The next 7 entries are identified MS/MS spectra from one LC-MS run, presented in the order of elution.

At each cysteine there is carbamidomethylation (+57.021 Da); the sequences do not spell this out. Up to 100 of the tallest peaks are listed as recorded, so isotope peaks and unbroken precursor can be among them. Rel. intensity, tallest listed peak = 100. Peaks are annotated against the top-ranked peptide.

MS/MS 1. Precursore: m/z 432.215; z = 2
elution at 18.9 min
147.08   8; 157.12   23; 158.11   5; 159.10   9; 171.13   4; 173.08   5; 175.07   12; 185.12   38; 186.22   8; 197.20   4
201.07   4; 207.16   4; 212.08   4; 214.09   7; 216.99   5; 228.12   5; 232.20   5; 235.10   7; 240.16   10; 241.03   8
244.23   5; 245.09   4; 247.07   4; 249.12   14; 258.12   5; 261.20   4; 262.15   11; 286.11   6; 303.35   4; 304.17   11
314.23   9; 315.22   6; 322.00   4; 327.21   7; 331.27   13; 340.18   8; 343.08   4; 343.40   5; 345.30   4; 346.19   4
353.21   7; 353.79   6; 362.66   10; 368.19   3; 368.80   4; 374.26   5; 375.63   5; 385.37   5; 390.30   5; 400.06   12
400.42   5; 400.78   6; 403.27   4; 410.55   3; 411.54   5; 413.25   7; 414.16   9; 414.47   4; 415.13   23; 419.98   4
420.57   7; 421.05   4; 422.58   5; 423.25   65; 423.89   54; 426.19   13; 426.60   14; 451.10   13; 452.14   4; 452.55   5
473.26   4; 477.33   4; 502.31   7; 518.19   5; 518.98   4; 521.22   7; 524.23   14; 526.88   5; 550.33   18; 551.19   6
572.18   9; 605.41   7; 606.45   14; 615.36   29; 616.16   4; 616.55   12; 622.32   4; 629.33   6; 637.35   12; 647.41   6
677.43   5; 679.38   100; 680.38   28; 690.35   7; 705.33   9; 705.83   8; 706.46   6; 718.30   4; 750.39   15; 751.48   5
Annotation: 175.07: y1, 304.17: y2, 451.10: y3, 550.33: y4, 679.38: y5, 340.18: y5++, 750.39: y6, 185.12: b2, 314.23: b3, 413.25: b4, 157.12: a2 or y1-H2O, 423.25: precursor-H2O++, 452.14: y3 iso1, 551.19: y4 iso1, 680.38: y5 iso1, 751.48: y6 iso1
Possible peptides:
1. LAEVM(+15.99)ER (confidence 0.99)
Share of listed intensity explained: 37% | Bonds covered: 6 of 6 | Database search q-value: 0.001 | From protein: Urease (AB1Y20_023302, A0AB34JCS5)

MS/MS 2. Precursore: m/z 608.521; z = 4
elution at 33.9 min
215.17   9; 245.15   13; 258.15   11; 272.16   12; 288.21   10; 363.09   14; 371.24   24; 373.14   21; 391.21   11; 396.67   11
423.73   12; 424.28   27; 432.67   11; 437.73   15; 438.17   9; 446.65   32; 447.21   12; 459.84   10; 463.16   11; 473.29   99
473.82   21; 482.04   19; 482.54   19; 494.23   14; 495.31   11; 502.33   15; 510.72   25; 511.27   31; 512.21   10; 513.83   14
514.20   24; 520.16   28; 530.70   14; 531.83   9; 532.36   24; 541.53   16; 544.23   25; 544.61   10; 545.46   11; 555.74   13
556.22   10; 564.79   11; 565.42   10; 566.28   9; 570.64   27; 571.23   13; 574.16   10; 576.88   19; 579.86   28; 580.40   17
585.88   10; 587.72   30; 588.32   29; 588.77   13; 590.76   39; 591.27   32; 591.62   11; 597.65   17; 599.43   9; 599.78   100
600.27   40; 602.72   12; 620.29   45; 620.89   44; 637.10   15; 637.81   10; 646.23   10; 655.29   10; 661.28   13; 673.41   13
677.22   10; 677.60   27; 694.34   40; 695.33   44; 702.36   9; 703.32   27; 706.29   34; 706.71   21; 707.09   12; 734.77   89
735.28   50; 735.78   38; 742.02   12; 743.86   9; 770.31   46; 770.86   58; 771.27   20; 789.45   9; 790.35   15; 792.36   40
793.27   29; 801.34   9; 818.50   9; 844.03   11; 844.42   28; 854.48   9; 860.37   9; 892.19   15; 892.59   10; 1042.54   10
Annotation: 695.33: y6, 792.36: y7, 620.29: y11++, 706.29: y13++, 734.77: y14++, 770.31: y15++, 694.34: b6
Possible peptides:
1. KGYCANPTAGGDVPNHPADCTTK (confidence 0.98)
Share of listed intensity explained: 16% | Bonds covered: 7 of 22 | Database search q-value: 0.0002 | From protein: Fibronectin type-III domain-containing protein (AB1Y20_011442, A0AB34ILV7)

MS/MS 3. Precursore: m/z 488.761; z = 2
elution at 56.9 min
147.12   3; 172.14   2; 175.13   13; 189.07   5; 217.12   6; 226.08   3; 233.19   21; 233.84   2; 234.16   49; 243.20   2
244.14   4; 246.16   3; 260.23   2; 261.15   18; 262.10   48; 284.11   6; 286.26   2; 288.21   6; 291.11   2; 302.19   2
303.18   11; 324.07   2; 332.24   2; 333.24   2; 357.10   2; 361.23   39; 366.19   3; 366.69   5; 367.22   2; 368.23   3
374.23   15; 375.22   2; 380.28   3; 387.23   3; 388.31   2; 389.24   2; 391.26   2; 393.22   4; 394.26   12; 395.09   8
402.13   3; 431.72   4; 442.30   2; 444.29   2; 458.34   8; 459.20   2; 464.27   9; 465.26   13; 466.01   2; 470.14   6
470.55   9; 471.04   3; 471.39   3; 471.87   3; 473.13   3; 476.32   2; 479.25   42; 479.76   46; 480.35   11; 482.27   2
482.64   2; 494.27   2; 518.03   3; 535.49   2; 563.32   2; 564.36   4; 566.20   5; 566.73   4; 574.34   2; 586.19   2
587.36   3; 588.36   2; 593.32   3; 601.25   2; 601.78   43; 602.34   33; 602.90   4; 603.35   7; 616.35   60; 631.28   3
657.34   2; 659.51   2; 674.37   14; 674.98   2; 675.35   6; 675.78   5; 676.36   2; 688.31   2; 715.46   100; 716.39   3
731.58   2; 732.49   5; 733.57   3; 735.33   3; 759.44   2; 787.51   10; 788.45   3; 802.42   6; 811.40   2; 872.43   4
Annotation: 175.13: y1, 303.18: y2, 374.23: y3, 616.35: y5, 715.46: y6, 262.10: b2, 361.23: b3, 603.35: b5, 674.37: b6, 802.42: b7, 657.34: b6-NH3, 234.16: a2, 333.24: a3, 479.76: precursor-H2O++, 375.22: y3 iso1, 716.39: y6 iso1
Possible peptides:
1. NFVELAQR (confidence 0.99)
Share of listed intensity explained: 48% | Bonds covered: 5 of 7 | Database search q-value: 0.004 | From protein: Peptidyl-prolyl cis-trans isomerase (AB1Y20_021576, A0AB34JJW0)

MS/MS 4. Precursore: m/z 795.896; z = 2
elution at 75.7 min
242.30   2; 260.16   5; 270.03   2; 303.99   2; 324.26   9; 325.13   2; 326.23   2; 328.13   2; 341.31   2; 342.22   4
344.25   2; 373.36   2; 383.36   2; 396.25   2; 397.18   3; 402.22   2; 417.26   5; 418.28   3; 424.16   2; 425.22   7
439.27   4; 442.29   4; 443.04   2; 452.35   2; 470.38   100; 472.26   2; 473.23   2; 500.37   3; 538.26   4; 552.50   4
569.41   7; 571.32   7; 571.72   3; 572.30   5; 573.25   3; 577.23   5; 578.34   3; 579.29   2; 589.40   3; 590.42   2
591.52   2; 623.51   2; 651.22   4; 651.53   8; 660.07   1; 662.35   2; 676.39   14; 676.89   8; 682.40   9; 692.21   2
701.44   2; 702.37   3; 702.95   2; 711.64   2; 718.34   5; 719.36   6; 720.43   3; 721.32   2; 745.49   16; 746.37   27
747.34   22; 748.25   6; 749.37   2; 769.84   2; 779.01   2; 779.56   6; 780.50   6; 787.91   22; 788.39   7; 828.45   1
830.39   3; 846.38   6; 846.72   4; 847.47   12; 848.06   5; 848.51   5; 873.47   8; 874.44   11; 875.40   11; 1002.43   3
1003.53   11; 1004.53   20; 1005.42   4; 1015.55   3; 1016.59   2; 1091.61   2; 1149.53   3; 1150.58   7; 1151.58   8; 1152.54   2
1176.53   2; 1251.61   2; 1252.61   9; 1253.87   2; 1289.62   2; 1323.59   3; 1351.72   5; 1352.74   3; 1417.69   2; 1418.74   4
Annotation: 417.26: y3, 577.23: y4, 745.49: y6, 873.47: y7, 1002.43: y8, 1149.53: y9, 442.29: b5, 589.40: b6, 718.34: b7, 846.38: b8, 324.26: b4-NH3, 571.32: b6-H2O, 242.30: a3
Possible peptides:
1. AVVATFEQPACLER (confidence 0.90)
Share of listed intensity explained: 13% | Bonds covered: 6 of 13 | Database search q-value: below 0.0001 | From protein: 5'-nucleotidase (AB1Y20_008254, A0AB34IWM6)

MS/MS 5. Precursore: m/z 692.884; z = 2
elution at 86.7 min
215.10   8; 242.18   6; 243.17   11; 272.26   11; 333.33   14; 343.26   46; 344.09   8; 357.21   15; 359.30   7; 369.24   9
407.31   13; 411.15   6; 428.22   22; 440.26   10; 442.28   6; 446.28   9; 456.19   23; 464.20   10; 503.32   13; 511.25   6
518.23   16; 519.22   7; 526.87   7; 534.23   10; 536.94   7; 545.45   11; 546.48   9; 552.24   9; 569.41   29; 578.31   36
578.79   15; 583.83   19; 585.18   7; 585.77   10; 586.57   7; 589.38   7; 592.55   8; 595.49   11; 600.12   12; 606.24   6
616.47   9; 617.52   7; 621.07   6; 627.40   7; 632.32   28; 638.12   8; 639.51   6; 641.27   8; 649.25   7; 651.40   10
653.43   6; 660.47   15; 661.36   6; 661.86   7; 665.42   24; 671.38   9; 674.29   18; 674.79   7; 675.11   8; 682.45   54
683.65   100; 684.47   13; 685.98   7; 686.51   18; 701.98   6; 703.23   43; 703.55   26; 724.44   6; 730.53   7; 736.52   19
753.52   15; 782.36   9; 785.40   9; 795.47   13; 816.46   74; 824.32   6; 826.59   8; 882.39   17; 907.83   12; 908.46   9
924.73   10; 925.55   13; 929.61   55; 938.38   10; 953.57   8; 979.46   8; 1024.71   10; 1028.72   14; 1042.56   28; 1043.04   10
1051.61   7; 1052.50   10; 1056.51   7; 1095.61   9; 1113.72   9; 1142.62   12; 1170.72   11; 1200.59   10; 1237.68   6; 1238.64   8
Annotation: 503.32: y5, 632.32: y6, 703.23: y7, 816.46: y8, 929.61: y9, 1028.72: y10, 1142.62: y11, 243.17: b2, 357.21: b3, 456.19: b4, 569.41: b5, 682.45: b6, 753.52: b7, 1238.64: b12, 242.18: y2-H2O, 343.26: y7-H2O++, 627.40: y12-H2O++, 552.24: b5-NH3, 665.42: b6-NH3, 736.52: b7-NH3, 979.46: b9-H2O, 215.10: a2, 428.22: a4, 683.65: precursor-H2O++
Possible peptides:
1. LENVLLAEDGALK (confidence 0.99)
Share of listed intensity explained: 45% | Bonds covered: 8 of 12 | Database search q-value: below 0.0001 | From protein: cGMP-dependent protein kinase (AB1Y20_001277, A0AB34K777)

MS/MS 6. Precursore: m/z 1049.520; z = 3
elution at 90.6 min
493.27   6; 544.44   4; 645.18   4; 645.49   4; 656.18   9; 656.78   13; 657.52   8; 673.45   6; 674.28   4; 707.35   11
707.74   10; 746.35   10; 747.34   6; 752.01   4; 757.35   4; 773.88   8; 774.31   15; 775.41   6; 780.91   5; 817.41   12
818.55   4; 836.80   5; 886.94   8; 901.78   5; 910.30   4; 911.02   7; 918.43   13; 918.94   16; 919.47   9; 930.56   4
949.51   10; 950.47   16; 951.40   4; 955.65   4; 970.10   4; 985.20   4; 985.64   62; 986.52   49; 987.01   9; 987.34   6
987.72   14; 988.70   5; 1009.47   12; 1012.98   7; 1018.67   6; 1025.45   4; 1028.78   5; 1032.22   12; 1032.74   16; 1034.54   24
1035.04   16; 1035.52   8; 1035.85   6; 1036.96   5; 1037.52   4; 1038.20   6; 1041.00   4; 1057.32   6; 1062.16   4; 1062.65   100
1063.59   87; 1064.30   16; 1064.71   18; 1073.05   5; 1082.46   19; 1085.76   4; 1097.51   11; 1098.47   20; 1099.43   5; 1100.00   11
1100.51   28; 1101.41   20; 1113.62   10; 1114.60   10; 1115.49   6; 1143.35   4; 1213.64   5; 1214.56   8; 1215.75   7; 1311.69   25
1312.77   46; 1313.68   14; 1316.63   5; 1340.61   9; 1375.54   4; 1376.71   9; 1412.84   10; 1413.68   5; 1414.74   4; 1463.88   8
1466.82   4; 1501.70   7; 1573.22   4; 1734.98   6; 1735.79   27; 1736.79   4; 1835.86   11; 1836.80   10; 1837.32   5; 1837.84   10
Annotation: 645.49: y5, 746.35: y6, 817.41: y7, 985.64: y9, 493.27: y9++, 1113.62: y11, 1214.56: y12, 1412.84: y14, 886.94: y18++, 1100.00: y22++, 949.51: b9, 1062.65: b10, 1734.98: b17, 1835.86: b18, 918.94: b18++, 1311.69: y13 or y26++, 747.34: y6 iso1, 818.55: y7 iso1, 986.52: y9 iso1, 1215.75: y12 iso1, 1413.68: y14 iso1, 1836.80: b18 iso1
Possible peptides:
1. (+42.01)-AALLNEHSALPTDSGSQTPTGAPAATEQQLK (confidence 0.90)
Share of listed intensity explained: 33% | Bonds covered: 11 of 30 | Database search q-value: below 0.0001 | From protein: VWFA domain-containing protein (AB1Y20_001358, A0AB34KBT6)

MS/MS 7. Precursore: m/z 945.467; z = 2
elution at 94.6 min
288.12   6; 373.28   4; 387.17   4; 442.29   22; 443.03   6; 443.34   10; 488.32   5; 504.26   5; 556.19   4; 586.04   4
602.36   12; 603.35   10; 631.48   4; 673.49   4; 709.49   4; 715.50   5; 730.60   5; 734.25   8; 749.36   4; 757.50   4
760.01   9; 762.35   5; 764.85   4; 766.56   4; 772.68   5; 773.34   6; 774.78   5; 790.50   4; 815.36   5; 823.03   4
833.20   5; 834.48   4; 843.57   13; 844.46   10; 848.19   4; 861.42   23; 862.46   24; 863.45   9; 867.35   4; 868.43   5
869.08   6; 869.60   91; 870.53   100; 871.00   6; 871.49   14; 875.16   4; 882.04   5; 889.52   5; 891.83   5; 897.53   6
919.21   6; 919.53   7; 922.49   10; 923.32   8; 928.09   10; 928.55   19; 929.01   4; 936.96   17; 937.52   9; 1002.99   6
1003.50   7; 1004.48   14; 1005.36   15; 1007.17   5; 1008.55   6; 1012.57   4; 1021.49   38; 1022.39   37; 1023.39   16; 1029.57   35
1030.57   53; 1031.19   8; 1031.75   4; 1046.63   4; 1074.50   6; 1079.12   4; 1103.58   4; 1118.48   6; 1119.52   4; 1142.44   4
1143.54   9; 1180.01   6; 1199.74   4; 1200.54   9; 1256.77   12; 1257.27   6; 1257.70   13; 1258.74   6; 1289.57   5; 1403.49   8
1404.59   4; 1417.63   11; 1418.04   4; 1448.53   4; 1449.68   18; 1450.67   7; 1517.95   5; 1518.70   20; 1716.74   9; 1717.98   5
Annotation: 288.12: y2, 488.32: y4, 602.36: y5, 715.50: y6, 869.60: y8, 1029.57: y9, 1199.74: y11, 1256.77: y12, 373.28: b4, 861.42: b9, 1021.49: b10, 1118.48: b11, 1012.57: y9-NH3, 843.57: b9-H2O, 1003.50: b10-H2O, 1119.52: b11 iso1
Possible peptides:
1. AAMVTCGGLCPGLNSIIR (confidence 0.99)
Share of listed intensity explained: 25% | Bonds covered: 10 of 17 | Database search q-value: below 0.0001 | From protein: Phosphofructokinase domain-containing protein (AB1Y20_001010, A0AB34K6H5)

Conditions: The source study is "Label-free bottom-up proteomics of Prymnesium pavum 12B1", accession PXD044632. The sample was sourced from Prymnesium parvum. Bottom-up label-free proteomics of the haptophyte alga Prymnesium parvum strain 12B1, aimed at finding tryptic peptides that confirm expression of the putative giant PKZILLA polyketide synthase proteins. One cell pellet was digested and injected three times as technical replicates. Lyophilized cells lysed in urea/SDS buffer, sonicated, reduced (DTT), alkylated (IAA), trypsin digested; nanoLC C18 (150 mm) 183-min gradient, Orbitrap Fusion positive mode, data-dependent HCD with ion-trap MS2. Conditions of this sample: strain: 12B1; material: lyophilized cell pellet; extract: tryptic peptides (urea/SDS lysate). The enzyme used for digestion was trypsin. Setup: Orbitrap Fusion, CID. The fragment scans are low resolution (about ±0.5 m/z).